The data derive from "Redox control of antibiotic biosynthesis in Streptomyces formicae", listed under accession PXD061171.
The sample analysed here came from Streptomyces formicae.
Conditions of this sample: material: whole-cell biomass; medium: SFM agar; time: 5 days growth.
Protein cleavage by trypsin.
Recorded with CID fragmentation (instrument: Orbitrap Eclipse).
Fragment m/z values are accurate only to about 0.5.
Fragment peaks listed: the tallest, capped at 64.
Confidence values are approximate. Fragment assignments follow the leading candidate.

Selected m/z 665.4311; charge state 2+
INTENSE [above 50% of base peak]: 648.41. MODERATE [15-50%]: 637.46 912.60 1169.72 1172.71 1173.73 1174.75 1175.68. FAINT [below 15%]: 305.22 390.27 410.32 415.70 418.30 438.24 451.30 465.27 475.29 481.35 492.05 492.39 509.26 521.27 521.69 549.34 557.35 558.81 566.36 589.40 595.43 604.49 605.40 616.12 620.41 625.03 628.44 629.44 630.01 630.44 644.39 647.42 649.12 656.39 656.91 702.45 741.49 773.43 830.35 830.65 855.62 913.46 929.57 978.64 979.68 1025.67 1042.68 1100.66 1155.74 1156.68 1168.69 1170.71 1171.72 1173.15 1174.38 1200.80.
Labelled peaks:
y9: 912.60
b1: 418.30
b7: 929.57
b9: 1155.74
b8: 1042.68
b5: 773.43
y9 iso1: 913.46
b4: 702.45
precursor-H2O(2+): 656.39
a1: 390.27
y6: 628.44
b8-NH3: 1025.67
b6: 830.65
y7: 741.49
b3: 589.40
b2: 475.29
y8: 855.62
y5: 557.35
b9 iso1: 1156.68
Ranked matches: {"[TMTpro]-LGNIAGVLIR": 0.99}
Modified residues: a TMTpro tag on the N-terminus
Monoisotopic mass: 1328.8465 Da
Precursor error: +0.9 ppm
Explained intensity: 20%
Protein match: Translation initiation factor IF-2 (infB, A0A291QGN2)
Protein positions: 533-542
Organism: Streptomyces formicae
Order not shown by the fragments: none